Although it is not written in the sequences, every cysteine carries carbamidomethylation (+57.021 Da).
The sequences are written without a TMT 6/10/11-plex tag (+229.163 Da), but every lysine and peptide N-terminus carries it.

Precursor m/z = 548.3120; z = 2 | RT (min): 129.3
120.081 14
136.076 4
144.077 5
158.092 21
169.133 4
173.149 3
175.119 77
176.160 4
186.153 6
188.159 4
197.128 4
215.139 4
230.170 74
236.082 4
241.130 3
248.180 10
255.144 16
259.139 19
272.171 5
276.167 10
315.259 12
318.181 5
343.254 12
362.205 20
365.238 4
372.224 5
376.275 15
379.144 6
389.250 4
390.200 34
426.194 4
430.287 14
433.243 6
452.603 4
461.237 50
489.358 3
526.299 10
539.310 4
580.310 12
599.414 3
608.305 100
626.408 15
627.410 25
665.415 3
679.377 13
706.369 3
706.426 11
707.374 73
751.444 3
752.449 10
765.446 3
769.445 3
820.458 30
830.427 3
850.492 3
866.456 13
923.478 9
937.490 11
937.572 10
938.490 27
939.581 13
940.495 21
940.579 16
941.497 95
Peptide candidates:
  CAFVLTR, probability 99%
PTMs: only the fixed ones
Formula: C46[13C]4H83N12[15N]O12S
Theoretical neutral mass: 1094.6109 Da
Precursor mass error: -1.4 ppm
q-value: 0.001
Source protein: N-acylglucosamine 2-epimerase (RENBP, P51606)
Species: Homo sapiens
Measured neutral mass: 1094.609 Da
Order not fixed by the main ion series: none
Fragment assignments:
120.081 14 Imm-F
136.076 4 n/a
144.077 5 n/a
158.092 21 y1-NH3
169.133 4 n/a
173.149 3 n/a
175.119 77 y1
176.160 4 n/a
186.153 6 n/a
188.159 4 n/a
197.128 4 internal-LT-H2O
215.139 4 internal-LT
230.170 74 intact tag
236.082 4 n/a
241.130 3 n/a
248.180 10 n/a
255.144 16 n/a
259.139 19 y2-NH3
272.171 5 n/a
276.167 10 y2
315.259 12 n/a
318.181 5 internal-AFV
343.254 12 n/a
362.205 20 a1
365.238 4 n/a
372.224 5 y3-NH3
376.275 15 n/a
379.144 6 n/a
389.250 4 y3
390.200 34 b1
426.194 4 n/a
430.287 14 n/a
433.243 6 a2
452.603 4 n/a
461.237 50 b2
489.358 3 n/a
526.299 10 n/a
539.310 4 precursor-H2O++
580.310 12 a3
599.414 3 n/a
608.305 100 b3
626.408 15 n/a
627.410 25 n/a
665.415 3 n/a
679.377 13 a4
706.369 3 n/a
706.426 11 y6
707.374 73 b4
751.444 3 n/a
752.449 10 n/a
765.446 3 n/a
769.445 3 n/a
820.458 30 b5
830.427 3 n/a
850.492 3 n/a
866.456 13 n/a
923.478 9 n/a
937.490 11 n/a
937.572 10 n/a
938.490 27 n/a
939.581 13 n/a
940.495 21 n/a
940.579 16 n/a
941.497 95 n/a

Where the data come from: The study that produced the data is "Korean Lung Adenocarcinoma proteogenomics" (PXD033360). Source species: Homo sapiens. The sample: material: lung tissue; clinical group: never-smoker lung adenocarcinoma without EGFR or ALK alteration; extract: tryptic peptides, high-pH reversed-phase fraction, global proteome; fraction: 13. enzyme=trypsin. Setup: Q Exactive, HCD.